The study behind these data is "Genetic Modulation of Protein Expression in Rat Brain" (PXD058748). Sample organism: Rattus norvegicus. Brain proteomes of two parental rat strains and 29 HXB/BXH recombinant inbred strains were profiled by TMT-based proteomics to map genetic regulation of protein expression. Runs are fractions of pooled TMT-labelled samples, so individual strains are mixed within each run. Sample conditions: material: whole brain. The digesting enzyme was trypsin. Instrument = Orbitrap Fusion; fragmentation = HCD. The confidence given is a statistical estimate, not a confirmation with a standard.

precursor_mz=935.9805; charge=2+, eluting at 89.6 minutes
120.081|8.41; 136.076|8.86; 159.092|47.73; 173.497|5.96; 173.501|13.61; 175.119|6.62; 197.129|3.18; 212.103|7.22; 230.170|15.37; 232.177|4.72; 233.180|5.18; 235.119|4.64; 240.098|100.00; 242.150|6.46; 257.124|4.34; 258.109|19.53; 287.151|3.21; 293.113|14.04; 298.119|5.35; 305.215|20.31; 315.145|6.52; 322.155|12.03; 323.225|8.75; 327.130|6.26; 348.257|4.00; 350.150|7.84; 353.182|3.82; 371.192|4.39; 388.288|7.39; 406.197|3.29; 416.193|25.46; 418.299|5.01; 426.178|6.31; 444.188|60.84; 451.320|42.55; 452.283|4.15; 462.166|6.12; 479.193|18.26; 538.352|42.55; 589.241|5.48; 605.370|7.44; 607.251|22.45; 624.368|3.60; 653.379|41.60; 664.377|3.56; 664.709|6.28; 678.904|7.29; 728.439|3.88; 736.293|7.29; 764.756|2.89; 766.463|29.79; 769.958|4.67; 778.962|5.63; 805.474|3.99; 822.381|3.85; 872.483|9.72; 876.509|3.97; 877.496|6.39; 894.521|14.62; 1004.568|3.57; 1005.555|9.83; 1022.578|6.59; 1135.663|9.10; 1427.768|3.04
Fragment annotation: y1 (451.320), y2 (538.352), y3 (653.379), y4 (766.463), y5 (894.521), y6 (1022.578), y7 (1135.663), y9 (1427.768), b2 (258.109), b3 (444.188), b4 (607.251), b5 (736.293), y5-H2O (876.509), y5-NH3 (877.496), y6-H2O (1004.568), y6-NH3 (1005.555), b2-H2O (240.098), b3-H2O (426.178), b4-H2O (589.241), a3 (416.193), internal LQ (242.150), internal QQ (257.124), internal QW-CO (287.151), internal YE (293.113), internal QW (315.145), internal WY-CO (322.155), internal WY (350.150), internal ELQ-H2O (353.182), internal ELQ (371.192), internal YEL (406.197), internal WYE (479.193), Y immonium (136.076), W immonium (159.092), cleaved tag (305.215)
Proposed peptide: [Acetyl]-SQWYELQQLDSK[TMTpro] (firm)
Elemental formula: C78[13C]7H128N18[15N]2O27
Calculated mass: 1869.9433 Da
Error: +1.7 ppm
Share of listed intensity explained: 77%
Neutral mass: 1869.946 Da
Order taken from the database: S1-Q2